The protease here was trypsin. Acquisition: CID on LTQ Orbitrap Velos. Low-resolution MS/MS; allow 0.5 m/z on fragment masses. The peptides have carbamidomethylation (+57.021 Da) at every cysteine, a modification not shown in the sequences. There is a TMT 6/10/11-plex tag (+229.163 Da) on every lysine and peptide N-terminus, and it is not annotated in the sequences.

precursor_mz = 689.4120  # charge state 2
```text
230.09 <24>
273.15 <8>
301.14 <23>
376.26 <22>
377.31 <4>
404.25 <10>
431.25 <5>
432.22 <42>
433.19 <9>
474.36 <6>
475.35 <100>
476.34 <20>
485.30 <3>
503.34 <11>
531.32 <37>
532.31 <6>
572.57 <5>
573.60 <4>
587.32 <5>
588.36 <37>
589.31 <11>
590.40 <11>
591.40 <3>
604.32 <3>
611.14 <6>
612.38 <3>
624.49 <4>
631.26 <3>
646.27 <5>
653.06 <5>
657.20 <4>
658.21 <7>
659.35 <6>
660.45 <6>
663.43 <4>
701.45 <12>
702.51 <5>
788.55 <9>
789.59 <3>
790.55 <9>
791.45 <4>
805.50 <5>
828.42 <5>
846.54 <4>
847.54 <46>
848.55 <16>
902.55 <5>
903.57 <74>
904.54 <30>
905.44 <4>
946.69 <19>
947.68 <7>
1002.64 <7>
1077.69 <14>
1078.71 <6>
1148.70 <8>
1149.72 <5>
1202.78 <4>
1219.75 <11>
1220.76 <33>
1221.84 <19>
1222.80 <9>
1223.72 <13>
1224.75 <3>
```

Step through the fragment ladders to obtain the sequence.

Precursor neutral mass is 1376.809 Da (m/z 689.4120, charge state 2+).

y ions, from the C-terminus, starting at water plus a proton (19.018):
y1 376.26: +357.24 = K(+229.16)
y2 475.35: +99.09 = V
y3 590.40: +115.05 = D
y5 790.55: +200.15 = tentatively A + E, or L/I + S, or T + V, order unknown
y6 847.54: +56.99 = G
y7 946.69: +99.15 = V
y8 1077.69: +131.00 = M
Beyond the last y ion, up to the whole peptide (MH+): 300.13 = A with the terminal +229.16

The b ions, taken from the N-terminus, build up from a proton (1.007):
b1 301.14: +300.13 = A with the terminal +229.16
b2 432.22: +131.08 = M
b3 531.32: +99.10 = V
b4 588.36: +57.04 = G
b5 701.45: +113.09 = L/I
b6 788.55: +87.10 = S
b7 903.57: +115.02 = D
b8 1002.64: +99.07 = V
Last b ion to MH+ minus water: 357.17 = K(+229.16)

For the matched peptide, AMVGISDVK, the calculated mass is 1376.810 Da. The ladders do not distinguish L from I.

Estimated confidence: confident
Identified fragments: y1 376.26; y2 475.35; y3 590.40; y5 790.55; y6 847.54; y7 946.69; y8 1077.69; b1 301.14; b2 432.22; b3 531.32; b4 588.36; b5 701.45; b6 788.55; b7 903.57; b8 1002.64; y4-NH3 660.45; a1 273.15; a2 404.25; a3 503.34; y1 13C 377.31; b2 13C 433.19; y2 13C 476.34; b3 13C 532.31; b4 13C 589.31; y3 13C 591.40; b5 13C 702.51; b6 13C 789.59; y5 13C 791.45; y6 13C 848.55; b7 13C 904.54; y7 13C 947.68; y8 13C 1078.71